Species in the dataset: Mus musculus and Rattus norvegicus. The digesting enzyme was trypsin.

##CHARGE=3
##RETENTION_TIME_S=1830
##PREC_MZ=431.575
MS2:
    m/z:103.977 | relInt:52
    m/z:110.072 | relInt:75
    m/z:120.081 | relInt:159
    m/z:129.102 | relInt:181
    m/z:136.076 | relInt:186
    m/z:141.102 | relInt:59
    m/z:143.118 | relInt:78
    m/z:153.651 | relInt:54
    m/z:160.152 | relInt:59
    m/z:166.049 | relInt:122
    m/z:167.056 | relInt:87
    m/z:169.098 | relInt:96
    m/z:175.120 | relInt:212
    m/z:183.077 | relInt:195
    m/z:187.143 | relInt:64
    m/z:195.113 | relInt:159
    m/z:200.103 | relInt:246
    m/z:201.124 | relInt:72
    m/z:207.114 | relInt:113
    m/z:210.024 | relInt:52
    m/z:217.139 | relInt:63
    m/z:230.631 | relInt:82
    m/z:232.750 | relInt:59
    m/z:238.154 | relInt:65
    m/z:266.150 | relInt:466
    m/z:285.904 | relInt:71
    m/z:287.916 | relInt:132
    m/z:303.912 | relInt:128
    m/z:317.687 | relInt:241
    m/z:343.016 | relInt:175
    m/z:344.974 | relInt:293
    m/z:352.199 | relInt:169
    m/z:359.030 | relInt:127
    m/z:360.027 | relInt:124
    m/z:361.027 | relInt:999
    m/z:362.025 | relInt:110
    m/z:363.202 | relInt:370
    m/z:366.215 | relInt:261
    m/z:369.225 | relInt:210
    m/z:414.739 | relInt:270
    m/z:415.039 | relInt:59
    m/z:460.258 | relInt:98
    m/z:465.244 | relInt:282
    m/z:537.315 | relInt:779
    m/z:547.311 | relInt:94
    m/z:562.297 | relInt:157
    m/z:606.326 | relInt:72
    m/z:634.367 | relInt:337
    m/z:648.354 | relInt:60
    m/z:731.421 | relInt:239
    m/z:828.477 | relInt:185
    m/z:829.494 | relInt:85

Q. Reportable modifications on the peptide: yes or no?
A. No modifications to list.

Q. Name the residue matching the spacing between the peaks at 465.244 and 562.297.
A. The difference is 97.053, which corresponds to proline (P), residue mass 97.053.

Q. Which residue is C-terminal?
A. Arginine (R).

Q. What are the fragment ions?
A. y1 +R (175.120), y3 +PP (369.225), y5 +PA (537.315), y6 +P (634.367), y6²⁺ (317.687), y7 +P (731.421), y7²⁺ (366.215), y8 +P (828.477), y8²⁺ (414.739), y11²⁺ +PPA (547.311), b2 +AQ (200.103), b5 +PPA (465.244), b6 +P (562.297), y3-NH3 (352.199), b2-NH3 (183.077), PA-CO internal (141.102), PA internal (169.098), PP internal (195.113), PPA internal (266.150), PPAP internal (363.202), PPAPP internal (460.258)

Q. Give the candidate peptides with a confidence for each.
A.
1. AQPPAPPPPAPPR [0.99]

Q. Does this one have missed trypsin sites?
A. There are none.